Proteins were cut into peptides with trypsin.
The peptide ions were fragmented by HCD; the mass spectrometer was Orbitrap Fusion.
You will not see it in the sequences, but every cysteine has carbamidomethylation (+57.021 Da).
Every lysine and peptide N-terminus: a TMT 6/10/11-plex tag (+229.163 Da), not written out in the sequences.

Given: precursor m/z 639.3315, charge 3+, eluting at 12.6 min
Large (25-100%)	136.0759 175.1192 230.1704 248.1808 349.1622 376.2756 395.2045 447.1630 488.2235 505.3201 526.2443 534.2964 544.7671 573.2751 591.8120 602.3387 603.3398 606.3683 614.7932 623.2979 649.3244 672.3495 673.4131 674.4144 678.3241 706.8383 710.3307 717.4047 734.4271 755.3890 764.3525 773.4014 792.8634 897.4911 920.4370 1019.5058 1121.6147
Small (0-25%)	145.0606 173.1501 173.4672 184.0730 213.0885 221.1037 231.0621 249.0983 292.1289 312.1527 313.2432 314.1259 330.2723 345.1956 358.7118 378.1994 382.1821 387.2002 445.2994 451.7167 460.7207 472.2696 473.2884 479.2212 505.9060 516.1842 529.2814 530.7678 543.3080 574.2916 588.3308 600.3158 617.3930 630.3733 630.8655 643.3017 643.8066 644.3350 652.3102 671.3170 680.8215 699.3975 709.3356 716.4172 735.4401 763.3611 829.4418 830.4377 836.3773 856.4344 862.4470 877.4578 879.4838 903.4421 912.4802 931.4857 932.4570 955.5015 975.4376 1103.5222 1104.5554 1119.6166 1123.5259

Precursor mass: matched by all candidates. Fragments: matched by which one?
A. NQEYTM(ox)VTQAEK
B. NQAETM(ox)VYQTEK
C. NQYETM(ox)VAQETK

Choose B, NQAETM(ox)VYQTEK. How many b and y ions match? 3 for A, 11 for B and 4 for C.

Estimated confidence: near certain
Peak identities:
376.28,y1
505.32,y2
606.37,y3
734.43,y4
897.49,y5
472.27,b2
543.31,b3
672.35,b4
773.40,b5
920.44,b6
1019.51,b7
716.42,y4-H2O
717.40,y4-NH3
358.71,y4-H2O++
879.48,y5-H2O
755.39,b5-H2O
856.43,b6-CH4SO
955.50,b7-CH4SO
136.08,immonium Y
230.17,tag ion